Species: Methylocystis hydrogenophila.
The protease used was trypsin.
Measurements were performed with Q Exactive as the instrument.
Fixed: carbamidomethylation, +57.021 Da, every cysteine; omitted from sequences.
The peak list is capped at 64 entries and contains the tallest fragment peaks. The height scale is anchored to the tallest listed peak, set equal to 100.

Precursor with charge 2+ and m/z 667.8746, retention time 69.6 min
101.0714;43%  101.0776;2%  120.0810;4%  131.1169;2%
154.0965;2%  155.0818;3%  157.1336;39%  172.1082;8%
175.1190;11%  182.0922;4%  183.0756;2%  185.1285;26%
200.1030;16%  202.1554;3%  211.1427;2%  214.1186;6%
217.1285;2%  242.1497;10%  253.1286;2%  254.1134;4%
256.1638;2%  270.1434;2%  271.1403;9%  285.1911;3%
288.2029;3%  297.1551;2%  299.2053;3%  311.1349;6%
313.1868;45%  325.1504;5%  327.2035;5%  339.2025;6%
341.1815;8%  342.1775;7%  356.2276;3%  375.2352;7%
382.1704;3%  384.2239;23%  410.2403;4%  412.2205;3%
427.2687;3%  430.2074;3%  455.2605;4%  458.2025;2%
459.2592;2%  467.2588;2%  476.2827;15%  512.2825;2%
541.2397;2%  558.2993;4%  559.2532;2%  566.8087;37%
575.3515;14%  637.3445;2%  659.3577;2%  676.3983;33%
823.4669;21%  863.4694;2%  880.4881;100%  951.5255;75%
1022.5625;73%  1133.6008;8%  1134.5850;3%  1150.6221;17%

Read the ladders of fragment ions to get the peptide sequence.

With m/z 667.8746 and charge 2+, the precursor has a neutral mass of 1333.735 Da.

y fragments, read from the C-terminus, starting with one water and one proton (19.018):
y1 175.1190: +156.1012 = R
y2 288.2029: +113.0839 = L/I
y3 375.2352: +87.0323 = S
y4 476.2827: +101.0475 = T
y5 575.3515: +99.0688 = V
y6 676.3983: +101.0468 = T
y7 823.4669: +147.0686 = F
y8 880.4881: +57.0212 = G
y9 951.5255: +71.0374 = A
y10 1022.5625: +71.0370 = A
y11 1150.6221: +128.0596 = Q
MH+ exceeds the last y ion by 184.12, corresponding to a gap (could be A + L/I, in either order)

b series read N-terminus first; origin at a proton (1.007):
b2 185.1285: +184.1212 = a gap (could be A + L/I, in either order)
b3 313.1868: +128.0583 = Q
b4 384.2239: +71.0371 = A
b5 455.2605: +71.0366 = A
b6 512.2825: +57.0220 = G
b7 659.3577: +147.0752 = F

These steps get as far as [184.1212]QAAGFTVTSLR, leaving the gaps open. L = Leu or Ile.

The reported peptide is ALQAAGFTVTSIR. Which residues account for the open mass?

Gap 184.1212 -> AL (184.121)
Whole peptide: calculated 1333.735 Da, measured 1333.735.

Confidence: 99%
Ion assignments:
101.07	Q immonium
120.08	F immonium
157.13	a2
172.11	int QA-CO
175.12	y1
185.13	b2
200.10	int QA
242.15	int LQ
271.14	int QAA
285.19	a3
288.20	y2
313.19	b3
356.23	a4
375.24	y3
384.22	b4
427.27	a5
455.26	b5
459.26	y4-NH3
467.26	y9-H2O++
476.28	y4
512.28	b6
566.81	y11-H2O++
575.35	y5
659.36	b7
676.40	y6
823.47	y7
863.47	y8-NH3
880.49	y8
951.53	y9
1022.56	y10
1133.60	y11-NH3
1150.62	y11